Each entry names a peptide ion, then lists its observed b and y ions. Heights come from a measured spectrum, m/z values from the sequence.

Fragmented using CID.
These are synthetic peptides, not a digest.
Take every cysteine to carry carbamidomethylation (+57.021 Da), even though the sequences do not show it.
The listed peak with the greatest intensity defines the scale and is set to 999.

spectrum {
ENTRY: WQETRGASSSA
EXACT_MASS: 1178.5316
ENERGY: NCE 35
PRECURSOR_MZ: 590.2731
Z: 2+
177.087 [37] <y2>,
264.119 [51] <y3>,
315.145 [293] <b2>,
318.159 [1] <y7^2>,
351.151 [82] <y4>,
351.172 [82] <b5^2>,
368.683 [2] <y8^2>,
379.683 [2] <b6^2>,
415.201 [16] <b7^2>,
422.188 [9] <y5>,
444.188 [104] <b3>,
458.717 [50] <b8^2>,
497.233 [31] <y10^2>,
502.233 [50] <b9^2>,
545.749 [194] <b10^2>,
635.311 [65] <y7>,
701.337 [106] <b5>,
736.358 [263] <y8>,
758.358 [44] <b6>,
829.395 [384] <b7>,
865.401 [999] <y9>,
916.427 [172] <b8>,
993.460 [76] <y10>,
1003.459 [133] <b9>,
1090.491 [3] <b10>
}

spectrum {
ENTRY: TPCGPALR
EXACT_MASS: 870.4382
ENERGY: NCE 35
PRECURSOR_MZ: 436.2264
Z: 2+
175.119 [43] <y1>,
199.108 [76] <b2>,
228.650 [48] <y4^2>,
257.161 [2] <y5^2>,
288.203 [29] <y2>,
337.176 [599] <y6^2>,
359.138 [41] <b3>,
359.240 [41] <y3>,
385.703 [999] <y7^2>,
416.160 [49] <b4>,
456.293 [232] <y4>,
513.213 [430] <b5>,
513.314 [430] <y5>,
584.250 [8] <b6>,
673.345 [420] <y6>,
697.334 [17] <b7>,
770.398 [24] <y7>
}

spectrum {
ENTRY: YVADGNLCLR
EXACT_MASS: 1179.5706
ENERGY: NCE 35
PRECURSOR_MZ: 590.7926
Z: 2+
175.119 [12] <y1>,
263.139 [244] <b2>,
288.203 [44] <y2>,
334.176 [59] <b3>,
338.184 [19] <y5^2>,
366.695 [2] <y6^2>,
424.208 [2] <y7^2>,
448.234 [155] <y3>,
449.203 [89] <b4>,
459.727 [149] <y8^2>,
506.225 [17] <b5>,
509.261 [24] <y9^2>,
561.318 [95] <y4>,
620.267 [20] <b6>,
675.361 [46] <y5>,
732.382 [163] <y6>,
733.352 [79] <b7>,
847.409 [183] <y7>,
893.382 [10] <b8>,
918.446 [999] <y8>,
1006.466 [20] <b9>,
1017.515 [11] <y9>
}

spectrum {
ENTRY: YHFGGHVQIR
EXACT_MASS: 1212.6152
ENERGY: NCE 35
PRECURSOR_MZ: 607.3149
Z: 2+
175.119 [7] <y1>,
288.203 [18] <y2>,
301.130 [532] <b2>,
350.154 [2] <b6^2>,
355.209 [5] <y6^2>,
383.720 [8] <y7^2>,
416.262 [66] <y3>,
448.198 [270] <b3>,
457.254 [97] <y8^2>,
505.219 [39] <b4>,
515.330 [52] <y4>,
520.259 [7] <b9^2>,
525.783 [285] <y9^2>,
562.241 [43] <b5>,
652.389 [57] <y5>,
699.300 [38] <b6>,
709.410 [78] <y6>,
766.432 [449] <y7>,
798.368 [66] <b7>,
913.500 [999] <y8>,
926.427 [27] <b8>,
1039.511 [54] <b9>,
1050.559 [3] <y9>
}

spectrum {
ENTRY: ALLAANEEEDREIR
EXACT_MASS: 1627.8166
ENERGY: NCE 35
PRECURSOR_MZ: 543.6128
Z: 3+
175.119 [3] <y1>,
185.128 [208] <b2>,
209.126 [2] <y3^2>,
287.177 [8] <y4^2>,
288.203 [28] <y2>,
298.213 [168] <b3>,
344.690 [16] <y5^2>,
369.250 [103] <b4>,
409.212 [17] <y6^2>,
417.246 [3] <y3>,
440.287 [48] <b5>,
473.733 [30] <y7^2>,
538.254 [1] <y8^2>,
554.330 [3] <b6>,
573.347 [9] <y4>,
606.796 [6] <b11^2>,
630.794 [530] <y10^2>,
666.313 [999] <y11^2>,
671.318 [17] <b12^2>,
683.372 [5] <b7>,
688.374 [2] <y5>,
722.855 [80] <y12^2>,
727.860 [7] <b13^2>,
779.397 [16] <y13^2>,
812.415 [4] <b8>,
817.416 [1] <y6>,
941.457 [2] <b9>,
946.459 [1] <y7>,
1056.484 [1] <b10>,
1075.501 [1] <y8>,
1189.544 [1] <y9>
}

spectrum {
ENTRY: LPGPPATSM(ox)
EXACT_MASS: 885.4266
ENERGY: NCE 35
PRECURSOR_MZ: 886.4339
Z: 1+
253.085 [2] <y2>,
268.166 [2] <b3>,
354.133 [43] <y3>,
365.218 [10] <b4>,
425.170 [3] <y4>,
462.271 [16] <b5>,
522.223 [149] <y5>,
533.308 [141] <b6>,
619.276 [431] <y6>,
634.356 [147] <b7>,
676.297 [999] <y7>,
721.388 [114] <b8>,
773.350 [321] <y8>
}

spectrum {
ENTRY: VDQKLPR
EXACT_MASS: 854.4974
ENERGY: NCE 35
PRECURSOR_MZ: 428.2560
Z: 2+
175.119 [96] <y1>,
215.103 [122] <b2>,
236.132 [1] <b4^2>,
257.179 [39] <y4^2>,
272.172 [889] <y2>,
292.674 [2] <b5^2>,
321.208 [999] <y5^2>,
341.200 [5] <b6^2>,
343.161 [144] <b3>,
378.722 [819] <y6^2>,
385.256 [858] <y3>,
471.256 [93] <b4>,
513.351 [584] <y4>,
584.340 [224] <b5>,
641.409 [221] <y5>,
681.393 [15] <b6>,
756.436 [50] <y6>
}

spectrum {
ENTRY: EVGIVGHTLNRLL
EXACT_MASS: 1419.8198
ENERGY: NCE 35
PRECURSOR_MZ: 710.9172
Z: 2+
229.118 [32] <b2>,
245.186 [5] <y2>,
286.140 [56] <b3>,
365.235 [3] <y6^2>,
397.214 [11] <b8^2>,
399.224 [89] <b4>,
401.287 [56] <y3>,
433.764 [64] <y7^2>,
453.756 [95] <b9^2>,
462.275 [55] <y8^2>,
498.292 [58] <b5>,
511.809 [158] <y9^2>,
515.330 [150] <y4>,
555.314 [25] <b6>,
568.351 [52] <y10^2>,
588.828 [282] <b11^2>,
596.862 [372] <y11^2>,
628.414 [235] <y5>,
645.370 [660] <b12^2>,
646.396 [155] <y12^2>,
729.462 [382] <y6>,
793.420 [70] <b8>,
866.521 [278] <y7>,
906.504 [94] <b9>,
923.542 [999] <y8>,
1020.547 [37] <b10>,
1022.611 [617] <y9>,
1135.695 [16] <y10>,
1176.648 [6] <b11>,
1192.716 [83] <y11>,
1289.732 [3] <b12>,
1291.784 [1] <y12>
}

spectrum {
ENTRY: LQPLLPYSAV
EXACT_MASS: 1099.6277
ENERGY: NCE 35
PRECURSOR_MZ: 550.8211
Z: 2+
189.123 [16] <y2>,
242.150 [21] <b2>,
276.155 [9] <y3>,
339.203 [6] <b3>,
439.219 [24] <y4>,
452.287 [88] <b4>,
536.271 [999] <y5>,
565.371 [858] <b5>,
649.356 [118] <y6>,
662.424 [27] <b6>,
825.487 [38] <b7>,
859.492 [25] <y8>,
912.519 [47] <b8>,
983.556 [67] <b9>,
987.551 [3] <y9>
}

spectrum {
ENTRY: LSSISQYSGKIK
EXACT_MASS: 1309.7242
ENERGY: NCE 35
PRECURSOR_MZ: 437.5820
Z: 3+
147.113 [3] <y1>,
201.123 [71] <b2>,
223.160 [1] <y4^2>,
260.197 [3] <y2>,
266.676 [6] <y5^2>,
288.155 [3] <b3>,
348.208 [7] <y6^2>,
388.292 [2] <y3>,
401.239 [5] <b4>,
412.237 [47] <y7^2>,
445.313 [12] <y4>,
455.753 [43] <y8^2>,
488.271 [1] <b5>,
512.295 [41] <y9^2>,
526.275 [3] <b10^2>,
532.345 [29] <y5>,
555.811 [999] <y10^2>,
582.817 [7] <b11^2>,
599.327 [285] <y11^2>,
616.330 [7] <b6>,
695.409 [11] <y6>,
779.393 [1] <b7>,
823.467 [2] <y7>,
866.425 [1] <b8>,
910.499 [3] <y8>,
1023.583 [1] <y9>,
1051.542 [1] <b10>
}

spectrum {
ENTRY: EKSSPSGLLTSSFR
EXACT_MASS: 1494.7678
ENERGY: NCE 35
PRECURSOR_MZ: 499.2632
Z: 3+
173.092 [14] <b3^2>,
175.119 [70] <y1>,
205.113 [5] <y3^2>,
248.629 [31] <y4^2>,
258.145 [81] <b2>,
265.134 [7] <b5^2>,
299.153 [145] <y5^2>,
308.650 [13] <b6^2>,
322.187 [152] <y2>,
345.177 [22] <b3>,
355.695 [177] <y6^2>,
393.703 [259] <b8^2>,
409.219 [265] <y3>,
412.237 [160] <y7^2>,
432.209 [91] <b4>,
440.748 [118] <y8^2>,
450.245 [957] <b9^2>,
484.264 [187] <y9^2>,
496.251 [85] <y4>,
529.262 [119] <b5>,
532.790 [44] <y10^2>,
544.285 [259] <b11^2>,
576.306 [28] <y11^2>,
587.801 [238] <b12^2>,
597.299 [999] <y5>,
616.294 [51] <b6>,
661.335 [126] <b13^2>,
673.315 [36] <b7>,
683.870 [76] <y13^2>,
710.383 [205] <y6>,
786.399 [219] <b8>,
823.467 [77] <y7>,
899.483 [83] <b9>,
1000.531 [9] <b10>
}